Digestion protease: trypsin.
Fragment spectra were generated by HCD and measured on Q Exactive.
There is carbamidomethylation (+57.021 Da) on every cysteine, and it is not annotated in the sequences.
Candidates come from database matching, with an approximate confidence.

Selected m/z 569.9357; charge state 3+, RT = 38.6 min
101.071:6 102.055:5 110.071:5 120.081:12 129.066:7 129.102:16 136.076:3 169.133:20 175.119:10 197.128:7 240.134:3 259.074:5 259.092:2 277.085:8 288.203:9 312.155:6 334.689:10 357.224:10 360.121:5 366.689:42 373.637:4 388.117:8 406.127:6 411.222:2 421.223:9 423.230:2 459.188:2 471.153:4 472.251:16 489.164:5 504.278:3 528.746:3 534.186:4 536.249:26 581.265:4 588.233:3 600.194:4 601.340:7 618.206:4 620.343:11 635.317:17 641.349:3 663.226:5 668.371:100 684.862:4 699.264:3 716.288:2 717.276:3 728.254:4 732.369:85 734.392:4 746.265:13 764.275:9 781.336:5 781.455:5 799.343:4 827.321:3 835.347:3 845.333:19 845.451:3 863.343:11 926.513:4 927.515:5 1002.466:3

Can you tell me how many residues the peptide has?
15 residues in total.

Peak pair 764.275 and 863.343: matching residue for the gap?
Observed 99.068, residue mass 99.068, matched to valine (V).

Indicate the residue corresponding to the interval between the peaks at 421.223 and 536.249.
For a gap of 115.026, the match is aspartate (D), with residue mass 115.027.

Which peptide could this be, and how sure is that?
#1 GAEEM[+15.9949]ETVIPVDVM[+15.9949]R: almost certain, 99%

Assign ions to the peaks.
y1 = 175.119, y3 = 421.223, y4 = 536.249, y5 = 635.317, y6 = 732.369, y6^2+ = 366.689, y7 = 845.451, y7^2+ = 423.230, b2 = 129.066, b5 = 534.186, b6 = 663.226, b7 = 764.275, b8 = 863.343, y3-64 = 357.224, y4-64 = 472.251, y6-64 = 668.371, y6-64^2+ = 334.689, y7-64 = 781.455, y8-18 = 926.513, b7-18 = 746.265, b8-64 = 799.343, b8-18 = 845.333, a2 = 101.071, a8 = 835.347, internal-PV-28 = 169.133, internal-PV = 197.128, internal-EM[+15.9949]-18 = 259.074, internal-EE = 259.092, internal-EM[+15.9949] = 277.085, internal-PVD = 312.155, internal-EEM[+15.9949]-18 = 388.117, internal-EEM[+15.9949] = 406.127, internal-PVDV = 411.222, E immonium = 102.055